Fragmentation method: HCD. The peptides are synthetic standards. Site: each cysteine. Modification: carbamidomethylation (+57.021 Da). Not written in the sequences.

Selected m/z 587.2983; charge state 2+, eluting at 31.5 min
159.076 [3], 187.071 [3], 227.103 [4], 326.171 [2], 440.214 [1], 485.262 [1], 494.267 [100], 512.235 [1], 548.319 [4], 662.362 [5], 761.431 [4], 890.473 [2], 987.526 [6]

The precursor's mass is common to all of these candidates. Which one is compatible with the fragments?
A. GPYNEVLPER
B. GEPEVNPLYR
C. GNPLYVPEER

Answer: B, GEPEVNPLYR. Matching the b and y ions to the spectrum gives 0 for A, 8 for B and 0 for C.

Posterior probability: 0.99
Assigned peaks:
y4 548.319
y5 662.362
y6 761.431
y7 890.473
y8 987.526
y8++ 494.267
b2 187.071
b5 512.235
y8-H2O++ 485.262
a2 159.076
EP internal 227.103
PEV internal 326.171
PEVN internal 440.214